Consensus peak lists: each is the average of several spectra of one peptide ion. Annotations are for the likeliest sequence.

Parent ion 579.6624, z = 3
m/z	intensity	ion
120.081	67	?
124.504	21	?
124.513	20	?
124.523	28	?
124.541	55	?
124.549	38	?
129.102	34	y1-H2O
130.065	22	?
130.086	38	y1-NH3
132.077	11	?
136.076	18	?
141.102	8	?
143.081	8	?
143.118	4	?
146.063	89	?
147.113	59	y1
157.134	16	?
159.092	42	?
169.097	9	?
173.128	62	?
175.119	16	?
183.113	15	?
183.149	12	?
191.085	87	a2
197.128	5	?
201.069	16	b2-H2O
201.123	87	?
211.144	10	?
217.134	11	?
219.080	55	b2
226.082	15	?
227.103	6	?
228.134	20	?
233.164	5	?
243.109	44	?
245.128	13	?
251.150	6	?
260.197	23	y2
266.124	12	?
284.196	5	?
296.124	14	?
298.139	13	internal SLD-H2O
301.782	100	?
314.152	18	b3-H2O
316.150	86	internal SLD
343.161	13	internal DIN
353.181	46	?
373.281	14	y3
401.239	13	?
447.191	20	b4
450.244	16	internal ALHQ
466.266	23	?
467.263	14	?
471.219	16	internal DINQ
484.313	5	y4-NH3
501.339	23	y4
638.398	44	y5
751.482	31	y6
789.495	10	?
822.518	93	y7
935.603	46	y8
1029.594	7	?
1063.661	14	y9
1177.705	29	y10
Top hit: MSLDINQIALHQLIK (firm, 99%)
Modified residues: none | Chemical formula: C77H133N21O22S | Matched intensity: 44% | Protein's organism: Escherichia coli

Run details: Source species: Escherichia coli. Fragmentation was carried out by HCD.